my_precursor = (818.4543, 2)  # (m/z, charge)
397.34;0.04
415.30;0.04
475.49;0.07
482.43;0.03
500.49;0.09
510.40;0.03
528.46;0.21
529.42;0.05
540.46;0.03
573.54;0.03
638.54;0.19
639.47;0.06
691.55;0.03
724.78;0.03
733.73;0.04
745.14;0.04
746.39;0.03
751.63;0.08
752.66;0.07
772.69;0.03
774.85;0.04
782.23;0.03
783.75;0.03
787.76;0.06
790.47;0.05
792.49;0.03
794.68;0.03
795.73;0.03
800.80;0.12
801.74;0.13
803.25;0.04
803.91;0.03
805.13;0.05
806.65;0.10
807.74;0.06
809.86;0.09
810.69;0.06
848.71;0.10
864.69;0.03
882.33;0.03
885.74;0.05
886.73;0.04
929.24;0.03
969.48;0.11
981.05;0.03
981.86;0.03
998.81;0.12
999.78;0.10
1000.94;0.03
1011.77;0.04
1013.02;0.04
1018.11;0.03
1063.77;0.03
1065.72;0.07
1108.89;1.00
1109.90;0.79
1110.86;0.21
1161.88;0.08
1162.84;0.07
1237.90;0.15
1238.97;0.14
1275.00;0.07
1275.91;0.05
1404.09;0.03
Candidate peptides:
* GIDLEPFLLYIQSK (confident, 99%)
Elemental formula: C78H122N16O22
Calculated monoisotopic mass: 1634.8920 Da
Intensity explained: 63%
Backbone bonds with an ion: 8 of 13
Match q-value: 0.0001
Observed mass: 1634.894 Da
Marked peaks:
397.34;0.04 n/a
415.30;0.04 n/a
475.49;0.07 y4
482.43;0.03 n/a
500.49;0.09 a5
510.40;0.03 b5-H2O
528.46;0.21 b5
529.42;0.05 b5 iso1
540.46;0.03 n/a
573.54;0.03 n/a
638.54;0.19 y5
639.47;0.06 y5 iso1
691.55;0.03 n/a
724.78;0.03 n/a
733.73;0.04 n/a
745.14;0.04 n/a
746.39;0.03 n/a
751.63;0.08 y6
752.66;0.07 n/a
772.69;0.03 b7
774.85;0.04 n/a
782.23;0.03 n/a
783.75;0.03 n/a
787.76;0.06 n/a
790.47;0.05 n/a
792.49;0.03 n/a
794.68;0.03 n/a
795.73;0.03 n/a
800.80;0.12 n/a
801.74;0.13 n/a
803.25;0.04 n/a
803.91;0.03 n/a
805.13;0.05 n/a
806.65;0.10 n/a
807.74;0.06 n/a
809.86;0.09 parent-H2O++
810.69;0.06 n/a
848.71;0.10 n/a
864.69;0.03 y7
882.33;0.03 n/a
885.74;0.05 b8
886.73;0.04 n/a
929.24;0.03 n/a
969.48;0.11 n/a
981.05;0.03 n/a
981.86;0.03 n/a
998.81;0.12 b9
999.78;0.10 b9 iso1
1000.94;0.03 n/a
1011.77;0.04 y8
1013.02;0.04 n/a
1018.11;0.03 n/a
1063.77;0.03 n/a
1065.72;0.07 n/a
1108.89;1.00 y9
1109.90;0.79 y9 iso1
1110.86;0.21 n/a
1161.88;0.08 b10
1162.84;0.07 b10 iso1
1237.90;0.15 y10
1238.97;0.14 y10 iso1
1275.00;0.07 b11
1275.91;0.05 b11 iso1
1404.09;0.03 n/a

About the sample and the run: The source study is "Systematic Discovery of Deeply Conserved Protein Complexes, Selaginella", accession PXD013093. Sample source (organism): Selaginella moellendorffii. Sample conditions: run type: fraction series; material: green tissue; extract: native protein extract, size exclusion chromatography; fraction: SEC fraction 20. For digestion, trypsin was used. The mass spectrometer used for acquisition was Orbitrap Fusion Lumos. Expect fragment mass errors of up to 0.5 m/z.